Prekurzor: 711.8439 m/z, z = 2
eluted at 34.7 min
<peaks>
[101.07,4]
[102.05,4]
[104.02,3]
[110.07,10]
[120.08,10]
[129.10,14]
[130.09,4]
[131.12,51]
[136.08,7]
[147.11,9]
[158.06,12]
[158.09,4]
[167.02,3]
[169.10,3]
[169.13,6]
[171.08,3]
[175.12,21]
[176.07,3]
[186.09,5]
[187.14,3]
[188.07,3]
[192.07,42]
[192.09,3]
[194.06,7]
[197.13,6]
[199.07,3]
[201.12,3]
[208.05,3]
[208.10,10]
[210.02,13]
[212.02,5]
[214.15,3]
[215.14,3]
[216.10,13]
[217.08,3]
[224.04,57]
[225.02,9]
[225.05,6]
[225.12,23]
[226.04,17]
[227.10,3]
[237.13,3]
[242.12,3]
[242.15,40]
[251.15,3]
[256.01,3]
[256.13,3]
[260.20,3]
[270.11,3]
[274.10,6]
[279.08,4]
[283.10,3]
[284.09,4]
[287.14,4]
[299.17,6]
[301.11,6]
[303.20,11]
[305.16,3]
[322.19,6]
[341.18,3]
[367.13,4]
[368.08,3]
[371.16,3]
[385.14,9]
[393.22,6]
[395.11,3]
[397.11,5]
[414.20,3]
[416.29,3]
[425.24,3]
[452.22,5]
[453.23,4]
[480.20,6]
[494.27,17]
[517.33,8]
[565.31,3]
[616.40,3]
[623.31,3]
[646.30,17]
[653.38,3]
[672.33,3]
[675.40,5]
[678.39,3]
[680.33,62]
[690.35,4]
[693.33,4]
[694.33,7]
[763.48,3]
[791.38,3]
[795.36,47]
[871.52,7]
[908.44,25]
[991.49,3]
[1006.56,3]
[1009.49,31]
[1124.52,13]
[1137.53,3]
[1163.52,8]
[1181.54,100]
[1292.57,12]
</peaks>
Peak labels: y1+ (175.12), y2+ (322.19), y3+ (393.22), y4+ (494.27), y5+ (623.31), y6+ (680.33), y7+ (795.36), y8+ (908.44), y9+ (1009.49), y10+ (1124.52), y11+ (1181.54), b2+ (242.15), b3+ (299.17), b4+ (414.20), y1-NH3+ (158.09), y2-NH3+ (305.16), y11-H2O+ (1163.52), y12-NH3+ (1292.57), y12-H2O++ (646.30), b2-NH3+ (225.12), a2+ (214.15), internal QG (186.09), internal TL-CO (187.14), internal TL-H2O (197.13), internal DT-H2O (199.07), internal TL (215.14), internal DT (217.08), internal GDT (274.10), internal QGD (301.11), Q immonium (101.07), E immonium (102.05), F immonium (120.08)
Top candidate: LQGDTLDGETAFR (prob. 0.99)
Mods: none
Monoisotopic mass: 1421.6787 Da
Error: -3.8 ppm
Intensity explained: 51%

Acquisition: Protease for the digest: trypsin. The mass spectrometer was Q Exactive HF.